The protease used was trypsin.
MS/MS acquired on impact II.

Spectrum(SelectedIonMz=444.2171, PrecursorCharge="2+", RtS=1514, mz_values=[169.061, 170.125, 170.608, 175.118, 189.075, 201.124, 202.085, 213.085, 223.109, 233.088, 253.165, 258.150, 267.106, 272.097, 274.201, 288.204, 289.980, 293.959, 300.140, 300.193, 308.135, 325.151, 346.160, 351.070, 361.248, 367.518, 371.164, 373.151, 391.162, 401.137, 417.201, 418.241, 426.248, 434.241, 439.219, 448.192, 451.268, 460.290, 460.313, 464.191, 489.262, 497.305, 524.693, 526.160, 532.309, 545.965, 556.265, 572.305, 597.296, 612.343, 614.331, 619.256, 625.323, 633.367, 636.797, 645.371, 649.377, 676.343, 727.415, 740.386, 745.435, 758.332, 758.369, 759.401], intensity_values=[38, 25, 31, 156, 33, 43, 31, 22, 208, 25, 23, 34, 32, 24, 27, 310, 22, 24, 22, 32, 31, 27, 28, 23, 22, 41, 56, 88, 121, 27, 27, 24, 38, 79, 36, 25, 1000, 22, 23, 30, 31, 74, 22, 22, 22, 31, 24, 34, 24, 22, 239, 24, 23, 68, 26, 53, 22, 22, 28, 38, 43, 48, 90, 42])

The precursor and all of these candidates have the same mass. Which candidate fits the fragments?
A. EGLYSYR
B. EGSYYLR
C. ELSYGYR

EGSYYLR, labeled B. How many b and y ions match? 2 for A, 4 for B and 2 for C.

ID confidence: confident, 99%
Annotated peaks: y(3) at 451.268 | y(2) at 288.204 | y(4) at 614.331 | y(1) at 175.118 | y(3)-NH3 at 434.241 | b(2)-H2O at 169.061